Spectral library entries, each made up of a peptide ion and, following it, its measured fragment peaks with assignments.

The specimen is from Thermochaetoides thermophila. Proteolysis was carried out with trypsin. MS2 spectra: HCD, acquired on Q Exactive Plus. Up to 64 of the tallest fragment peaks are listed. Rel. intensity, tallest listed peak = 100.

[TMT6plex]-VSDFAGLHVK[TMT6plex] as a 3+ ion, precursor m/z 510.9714
- 110.071:63 = imm(H)
- 120.081:9 = imm(F)
- 145.060:3
- 157.097:3
- 175.119:5
- 185.092:3
- 209.139:8 = HV-CO internal
- 230.170:18 = intact tag
- 231.667:8
- 237.134:7 = HV internal
- 244.129:40
- 251.150:3 = LH internal
- 272.124:9
- 301.243:3 = a1
- 306.704:56 = y3++
- 308.171:3 = GLH internal
- 329.145:16
- 329.238:6 = b1
- 349.682:4
- 363.246:3 = y4++
- 375.204:4
- 375.272:3
- 376.275:85 = y1
- 377.238:15
- 391.757:6 = y5++
- 403.715:3
- 427.275:3 = y6++
- 474.341:4
- 475.343:100 = y2
- 490.322:14
- 497.246:7
- 500.810:8 = y7++
- 504.968:5 = precursor-H2O+++
- 514.272:16
- 514.789:6
- 523.343:8
- 528.786:17 = b8++
- 531.297:40 = b3
- 578.322:3 = b9++
- 580.365:37
- 601.304:9
- 601.840:5 = y9++
- 602.298:3
- 604.365:41
- 612.402:43 = y3
- 673.386:3
- 678.366:29 = b4
- 680.342:5
- 681.337:5
- 687.393:5
- 687.894:6
- 688.398:8
- 690.413:14
- 693.450:7
- 698.357:88
- 701.378:4
- 718.408:60
- 749.402:16 = b5
- 750.471:42
- 782.509:6 = y5
- 805.423:4
- 806.424:82 = b6
- 891.513:17 = a7
- 919.508:46 = b7
Confidence: almost certain, 99%

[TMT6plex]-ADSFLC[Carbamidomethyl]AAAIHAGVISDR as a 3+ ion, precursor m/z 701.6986
- 110.071:55 = imm(H)
- 120.080:18 = imm(F)
- 133.043:19 = imm(C(cam))
- 136.075:31
- 159.091:11
- 173.462:11
- 173.472:15
- 175.118:39 = y1
- 183.149:11
- 209.103:9 = HA internal
- 230.169:43 = intact tag
- 248.180:53
- 303.111:8 = C[Carbamidomethyl]AA internal
- 351.222:10
- 376.274:37
- 382.212:12
- 416.232:11 = b2
- 416.722:28
- 427.726:44 = y8++
- 452.241:31
- 462.227:15
- 473.326:10
- 490.263:8 = y4
- 491.301:26
- 497.745:26
- 503.266:13 = b3
- 504.333:7
- 533.263:18
- 589.387:9
- 592.648:8
- 604.385:16
- 622.340:8 = a4
- 641.660:11
- 646.351:73 = y6
- 646.864:25
- 650.333:53 = b4
- 679.352:10
- 680.333:9
- 687.349:11
- 693.854:11 = b11++
- 703.404:10
- 709.911:7
- 717.387:94 = y7
- 763.418:65 = b5
- 796.420:9
- 814.459:13
- 815.464:21
- 832.438:25
- 854.446:100 = y8
- 913.532:9
- 914.533:17
- 918.523:8
- 923.447:24 = b6
- 967.531:27 = y9
- 973.008:9
- 994.484:22 = b7
- 1027.615:9
- 1033.560:20
- 1038.568:26 = y10
- 1065.522:29 = b8
- 1109.603:15 = y11
- 1136.558:55 = b9
- 1180.645:9 = y12
- 1249.641:22 = b10
Confidence: almost certain, 99%

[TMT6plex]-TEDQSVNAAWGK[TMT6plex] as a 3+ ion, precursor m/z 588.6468
- 110.071:3
- 120.081:3
- 132.081:2
- 158.092:4 = NA-CO internal
- 159.091:30 = imm(W)
- 159.112:3 = SV-CO internal
- 170.060:5
- 175.119:2
- 186.087:8 = NA internal
- 187.086:3
- 187.107:2 = SV internal
- 214.118:6 = VN internal
- 230.128:2 = AW-CO internal
- 230.170:13 = intact tag
- 248.180:5
- 257.124:4 = NAA internal
- 258.123:2 = AW internal
- 301.150:3 = SVN internal
- 301.678:20 = y3-NH3++
- 310.191:2 = y3++
- 331.217:2 = b1
- 352.176:3
- 376.275:21 = y1
- 377.681:3
- 378.174:2
- 385.696:2
- 386.686:21
- 395.692:6
- 432.294:3
- 433.296:100 = y2
- 436.220:11
- 445.226:2
- 460.260:6 = b2
- 502.248:2
- 504.334:2
- 529.254:2
- 537.766:37
- 575.287:24 = b3
- 591.366:7
- 592.313:5
- 618.372:3
- 619.376:86 = y3
- 659.407:3
- 666.325:4
- 675.351:2 = a4
- 690.413:31 = y4
- 703.345:27 = b4
- 704.451:4
- 755.340:2
- 761.451:8 = y5
- 762.382:5 = a5
- 772.367:40 = b5-H2O
- 790.377:50 = b5
- 803.519:2
- 861.390:3
- 861.456:3 = a6
- 871.435:5 = b6-H2O
- 875.492:13 = y6
- 889.446:19 = b6
- 960.466:4
- 1003.488:13 = b7
- 1074.526:10 = b8
- 1128.537:3 = b9-NH3
- 1145.563:11 = b9
Confidence: almost certain, 99%

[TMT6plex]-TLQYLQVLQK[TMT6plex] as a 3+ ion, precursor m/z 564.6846
- 101.071:4 = imm(Q)
- 120.081:4
- 136.075:37 = imm(Y)
- 159.091:3
- 173.468:14
- 185.165:3
- 200.139:3 = QV-CO internal
- 213.102:4
- 228.133:3 = QV internal
- 230.170:15 = intact tag
- 242.149:11 = LQ internal
- 248.180:7
- 252.670:3 = y2++
- 284.175:12
- 286.683:6
- 309.212:4 = y3++
- 312.169:9
- 331.216:3 = b1
- 368.215:9
- 376.274:60 = y1
- 424.756:9
- 433.296:5
- 444.300:10 = b2
- 447.311:10
- 459.767:8
- 461.327:3
- 473.328:3
- 486.324:5 = y2-H2O
- 487.306:14 = y2-NH3
- 495.303:6
- 503.329:3
- 504.333:68 = y2
- 509.301:22
- 538.321:3
- 544.326:3
- 544.841:3
- 558.835:31
- 561.356:7
- 569.334:3
- 572.359:67 = b3
- 608.370:13
- 616.414:3
- 617.417:63 = y3
- 624.427:3
- 631.362:5
- 648.386:11
- 690.410:5
- 707.427:9 = a4
- 716.486:30 = y4
- 721.951:3
- 734.418:4
- 735.423:100 = b4
- 747.414:17
- 820.510:4 = a5
- 827.519:8 = y5-NH3
- 844.543:15 = y5
- 848.506:43 = b5
- 865.536:4
- 918.531:3
- 948.569:5 = a6
- 976.565:44 = b6
- 1017.599:3
- 1075.633:10 = b7
- 1116.665:3
Confidence: almost certain, 99%